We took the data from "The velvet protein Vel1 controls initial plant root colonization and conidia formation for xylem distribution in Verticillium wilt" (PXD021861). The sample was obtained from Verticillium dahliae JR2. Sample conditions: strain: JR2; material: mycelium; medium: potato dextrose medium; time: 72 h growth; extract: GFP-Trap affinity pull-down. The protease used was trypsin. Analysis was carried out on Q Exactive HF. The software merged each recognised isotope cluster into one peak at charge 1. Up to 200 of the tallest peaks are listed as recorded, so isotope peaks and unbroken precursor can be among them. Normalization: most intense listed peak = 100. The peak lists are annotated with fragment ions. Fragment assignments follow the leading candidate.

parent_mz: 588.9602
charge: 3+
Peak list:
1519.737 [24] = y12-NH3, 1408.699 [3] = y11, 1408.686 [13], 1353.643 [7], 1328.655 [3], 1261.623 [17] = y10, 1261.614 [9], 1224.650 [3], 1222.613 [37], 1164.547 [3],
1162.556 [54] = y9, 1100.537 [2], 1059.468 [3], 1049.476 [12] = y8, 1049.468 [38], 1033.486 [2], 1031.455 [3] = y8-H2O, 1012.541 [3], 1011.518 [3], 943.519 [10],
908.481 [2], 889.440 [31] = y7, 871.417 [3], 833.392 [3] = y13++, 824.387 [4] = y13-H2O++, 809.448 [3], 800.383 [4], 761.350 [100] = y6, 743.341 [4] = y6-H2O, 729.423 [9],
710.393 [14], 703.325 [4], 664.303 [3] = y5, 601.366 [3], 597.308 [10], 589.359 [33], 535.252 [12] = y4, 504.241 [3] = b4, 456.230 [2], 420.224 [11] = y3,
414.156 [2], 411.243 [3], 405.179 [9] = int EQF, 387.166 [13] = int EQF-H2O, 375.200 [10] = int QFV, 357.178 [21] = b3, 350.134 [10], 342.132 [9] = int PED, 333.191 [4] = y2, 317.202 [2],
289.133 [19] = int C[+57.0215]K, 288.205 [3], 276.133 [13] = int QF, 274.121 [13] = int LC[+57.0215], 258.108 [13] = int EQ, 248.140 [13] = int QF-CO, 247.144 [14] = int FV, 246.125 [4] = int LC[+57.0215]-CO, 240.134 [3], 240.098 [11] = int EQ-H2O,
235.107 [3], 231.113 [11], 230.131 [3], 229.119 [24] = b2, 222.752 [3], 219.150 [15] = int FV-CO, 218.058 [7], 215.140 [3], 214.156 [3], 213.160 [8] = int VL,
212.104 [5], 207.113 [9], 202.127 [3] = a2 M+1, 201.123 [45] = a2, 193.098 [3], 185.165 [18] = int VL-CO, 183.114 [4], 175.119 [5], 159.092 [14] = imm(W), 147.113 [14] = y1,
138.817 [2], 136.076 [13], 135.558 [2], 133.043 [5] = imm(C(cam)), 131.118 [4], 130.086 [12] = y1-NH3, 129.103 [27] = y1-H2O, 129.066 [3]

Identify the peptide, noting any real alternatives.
{"VEQFVLC[+57.0215]KPEDSWK": 0.99}

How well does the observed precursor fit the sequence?
The calculated m/z is 588.9590, so the error is +2.0 ppm.